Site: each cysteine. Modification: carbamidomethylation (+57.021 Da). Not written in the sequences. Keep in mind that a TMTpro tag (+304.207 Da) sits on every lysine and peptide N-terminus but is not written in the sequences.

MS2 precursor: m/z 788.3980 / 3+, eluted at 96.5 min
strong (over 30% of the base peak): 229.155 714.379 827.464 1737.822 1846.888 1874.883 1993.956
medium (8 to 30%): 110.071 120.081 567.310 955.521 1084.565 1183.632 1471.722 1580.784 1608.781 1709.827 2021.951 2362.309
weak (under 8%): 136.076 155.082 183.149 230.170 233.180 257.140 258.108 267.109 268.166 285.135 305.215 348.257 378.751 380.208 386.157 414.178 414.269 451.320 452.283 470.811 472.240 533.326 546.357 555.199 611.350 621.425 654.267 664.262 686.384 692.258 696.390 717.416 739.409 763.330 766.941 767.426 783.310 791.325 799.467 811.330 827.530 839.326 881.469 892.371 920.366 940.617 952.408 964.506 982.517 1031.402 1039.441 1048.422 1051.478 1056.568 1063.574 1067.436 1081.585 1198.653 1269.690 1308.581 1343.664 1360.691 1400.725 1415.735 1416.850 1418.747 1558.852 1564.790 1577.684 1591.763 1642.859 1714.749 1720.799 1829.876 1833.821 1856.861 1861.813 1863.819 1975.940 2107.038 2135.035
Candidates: {"FDFLQEVCQHEHFIPL": "99%"}
Modified residues: only the fixed ones; Monoisotopic mass: 2362.1741 Da; Mass error: -0.8 ppm; Intensity explained: 73%; Bonds covered: 14 of 15; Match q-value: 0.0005; Protein match: Dedicator of cytokinesis 10 (Dock10, A0ABK0KZN9); Position in protein: 1109-1124; Protein's organism: Rattus norvegicus; Precursor neutral mass: 2362.172 Da; Termini: one end was not made by the enzyme; Order taken from the database: P15-L16
Marked peaks:
mz,ion
110.071,imm(H)
120.081,imm(F)
229.155,y2
257.140,int. HF-CO
258.108,int. QE
267.109,int. HE
285.135,int. HF
305.215,whole tag
414.178,int. EHF
452.283,b1
555.199,int. CQHE
567.310,b2
686.384,a3
714.379,b3
799.467,a4
827.464,b4
955.521,b5
1056.568,a6
1084.565,b6
1183.632,b7
1343.664,b8
1471.722,b9
1580.784,a10
1591.763,b10-NH3
1608.781,b10
1709.827,a11
1720.799,b11-NH3
1737.822,b11
1846.888,a12
1856.861,b12-H2O
1874.883,b12
1993.956,a13
2021.951,b13
2107.038,a14
2135.035,b14

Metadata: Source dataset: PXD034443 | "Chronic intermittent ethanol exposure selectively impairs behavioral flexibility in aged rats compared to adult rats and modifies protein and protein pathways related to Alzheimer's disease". The sample originates from Rattus norvegicus. Recorded for this sample: material: hippocampus; time: aged (70 weeks old at start); tmt mix: ethanol gavage and water gavage rats; fraction: 4. The proteins underwent trypsin digestion. Acquired on Q Exactive HF.